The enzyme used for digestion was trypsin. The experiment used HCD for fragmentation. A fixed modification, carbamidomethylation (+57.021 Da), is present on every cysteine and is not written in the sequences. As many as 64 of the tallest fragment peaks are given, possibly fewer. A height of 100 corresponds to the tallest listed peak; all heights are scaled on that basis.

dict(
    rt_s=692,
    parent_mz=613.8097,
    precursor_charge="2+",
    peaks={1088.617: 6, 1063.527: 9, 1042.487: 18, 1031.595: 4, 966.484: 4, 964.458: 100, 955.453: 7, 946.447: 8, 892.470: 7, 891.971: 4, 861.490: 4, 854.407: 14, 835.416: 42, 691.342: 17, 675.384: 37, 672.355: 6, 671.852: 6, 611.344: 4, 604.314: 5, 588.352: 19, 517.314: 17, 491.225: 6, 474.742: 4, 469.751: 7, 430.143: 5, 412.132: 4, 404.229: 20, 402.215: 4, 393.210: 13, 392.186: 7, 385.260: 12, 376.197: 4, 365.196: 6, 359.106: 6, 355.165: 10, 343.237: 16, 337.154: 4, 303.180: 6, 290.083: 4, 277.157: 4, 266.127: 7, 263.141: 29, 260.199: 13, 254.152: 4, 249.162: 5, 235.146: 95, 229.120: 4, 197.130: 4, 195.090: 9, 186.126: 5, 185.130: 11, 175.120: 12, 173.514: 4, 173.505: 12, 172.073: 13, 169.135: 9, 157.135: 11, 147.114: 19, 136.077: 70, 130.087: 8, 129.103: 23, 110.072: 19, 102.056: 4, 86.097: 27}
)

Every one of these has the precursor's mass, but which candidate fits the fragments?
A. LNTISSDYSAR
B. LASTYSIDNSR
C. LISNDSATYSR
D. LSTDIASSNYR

(B)
Count the b and y ions that match: 1 for A, 9 for B, 1 for C and 1 for D.

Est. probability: 99%
Labelled peaks:
- 86.097: immonium L/I
- 136.077: immonium Y
- 157.135: a2
- 175.120: y1
- 185.130: b2
- 254.152: b3-H2O
- 376.197: y3
- 491.225: y4
- 604.314: y5
- 691.342: y6
- 854.407: y7
- 955.453: y8
- 1042.487: y9